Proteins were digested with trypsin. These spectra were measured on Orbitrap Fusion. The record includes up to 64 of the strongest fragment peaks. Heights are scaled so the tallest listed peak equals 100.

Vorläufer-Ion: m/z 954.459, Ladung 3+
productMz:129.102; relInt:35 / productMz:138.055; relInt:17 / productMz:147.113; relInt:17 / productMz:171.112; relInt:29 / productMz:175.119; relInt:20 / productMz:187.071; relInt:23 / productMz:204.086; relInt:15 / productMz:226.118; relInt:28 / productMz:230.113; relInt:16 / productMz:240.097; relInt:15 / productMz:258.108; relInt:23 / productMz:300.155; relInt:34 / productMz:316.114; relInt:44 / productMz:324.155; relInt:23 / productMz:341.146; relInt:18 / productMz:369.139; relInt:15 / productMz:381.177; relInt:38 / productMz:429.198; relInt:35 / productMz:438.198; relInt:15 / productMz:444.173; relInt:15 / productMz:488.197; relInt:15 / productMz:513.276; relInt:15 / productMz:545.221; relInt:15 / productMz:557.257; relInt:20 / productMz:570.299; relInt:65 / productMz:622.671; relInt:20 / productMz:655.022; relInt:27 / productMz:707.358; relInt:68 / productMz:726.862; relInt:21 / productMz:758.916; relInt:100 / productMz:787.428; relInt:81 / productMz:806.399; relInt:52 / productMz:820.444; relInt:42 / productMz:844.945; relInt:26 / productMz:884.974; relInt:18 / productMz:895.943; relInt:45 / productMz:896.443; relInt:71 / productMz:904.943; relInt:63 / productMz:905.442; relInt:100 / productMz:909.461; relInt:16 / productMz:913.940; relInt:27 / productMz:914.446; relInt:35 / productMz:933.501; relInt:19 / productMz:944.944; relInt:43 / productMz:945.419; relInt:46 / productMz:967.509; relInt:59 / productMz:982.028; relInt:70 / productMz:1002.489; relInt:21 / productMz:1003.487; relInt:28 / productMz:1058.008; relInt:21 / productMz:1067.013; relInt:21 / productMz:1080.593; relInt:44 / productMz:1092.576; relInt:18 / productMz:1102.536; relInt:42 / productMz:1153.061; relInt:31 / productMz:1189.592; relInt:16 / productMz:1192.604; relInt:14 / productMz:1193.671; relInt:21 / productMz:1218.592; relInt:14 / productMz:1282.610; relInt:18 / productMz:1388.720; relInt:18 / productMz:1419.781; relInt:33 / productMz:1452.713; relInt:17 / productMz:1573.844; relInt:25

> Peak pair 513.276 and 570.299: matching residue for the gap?
The spacing of 57.023 matches glycine (G), whose residue mass is 57.021.

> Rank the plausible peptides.
  IGEEQTAEDAEDGPPELLFIHGGHTAK, probability 99%

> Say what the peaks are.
[(147.113, "y1 +K"), (513.276, "y5"), (570.299, "y6 +G"), (707.358, "y7 +H"), (820.444, "y8 +I"), (967.509, "y9 +F"), (1080.593, "y10 +L"), (1193.671, "y11 +L"), (1419.781, "y13 +PE"), (758.916, "y14^2 +P"), (1573.844, "y15 +G"), (787.428, "y15^2"), (844.945, "y16^2 +D"), (909.461, "y17^2 +E"), (1002.489, "y19^2 +DA"), (1067.013, "y20^2 +E"), (1102.536, "y21^2 +A"), (1153.061, "y22^2 +T"), (171.112, "b2 +IG"), (300.155, "b3 +E"), (429.198, "b4 +E"), (557.257, "b5 +Q"), (129.102, "y1-H2O"), (1058.008, "y20-H2O^2"), (187.071, "internal GE"), (230.113, "internal QT"), (240.097, "internal EQ-H2O"), (258.108, "internal EQ"), (316.114, "internal GEE"), (324.155, "internal PPE"), (381.177, "internal GPPE"), (444.173, "internal GEEQ"), (488.197, "internal EEQT")]

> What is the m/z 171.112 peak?
For m/z 171.112, the assignment is b2: the first 2 residues (IG), charge 1+.

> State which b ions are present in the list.
b2, b3, b4 and b5.

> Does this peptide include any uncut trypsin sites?
Missed cleavages: none.

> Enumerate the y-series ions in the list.
y1, y5, y6, y7, y8, y9, y10, y11, y13, y14, y15, y16, y17, y19, y20, y21 and y22.